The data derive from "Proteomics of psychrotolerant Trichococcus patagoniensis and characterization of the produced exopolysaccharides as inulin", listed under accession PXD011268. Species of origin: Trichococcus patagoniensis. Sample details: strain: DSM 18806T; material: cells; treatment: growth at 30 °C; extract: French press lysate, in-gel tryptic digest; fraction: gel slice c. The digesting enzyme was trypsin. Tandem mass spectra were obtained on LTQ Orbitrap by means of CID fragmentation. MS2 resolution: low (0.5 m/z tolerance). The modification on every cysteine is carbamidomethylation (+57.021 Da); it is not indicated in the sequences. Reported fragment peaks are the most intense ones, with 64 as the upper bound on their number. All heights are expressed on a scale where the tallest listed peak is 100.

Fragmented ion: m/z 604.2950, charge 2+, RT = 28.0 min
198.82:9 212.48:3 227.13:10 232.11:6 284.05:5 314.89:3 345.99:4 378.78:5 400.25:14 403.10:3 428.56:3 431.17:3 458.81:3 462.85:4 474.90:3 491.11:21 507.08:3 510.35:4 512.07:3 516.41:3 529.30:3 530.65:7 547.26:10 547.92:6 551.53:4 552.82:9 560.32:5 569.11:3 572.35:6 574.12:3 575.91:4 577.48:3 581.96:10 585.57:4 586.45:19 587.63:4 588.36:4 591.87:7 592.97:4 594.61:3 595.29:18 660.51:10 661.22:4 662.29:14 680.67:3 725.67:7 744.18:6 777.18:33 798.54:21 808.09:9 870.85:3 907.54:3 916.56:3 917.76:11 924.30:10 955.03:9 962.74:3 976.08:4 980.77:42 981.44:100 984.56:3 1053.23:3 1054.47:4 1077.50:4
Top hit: LIGFDDM(ox)PAGR (confidence 99%)
Mods: oxidation on M7
Cleavages seen: 7 of 10
Source protein: LacI family transcriptional regulator (C8U37_11643, A0A2T5IFX1)
Location: 273-283
Organism: Trichococcus patagoniensis
Ions assigned: b2 (227.13) | y2 (232.11) | y4 (400.25) | b4 (431.17) | y9^2+ (491.11) | y5 (547.26) | precursor-H2O^2+ (595.29) | b6 (661.22) | y6 (662.29) | y7 (777.18) | y8 (924.30) | y9 (981.44) | y10-NH3 (1077.50)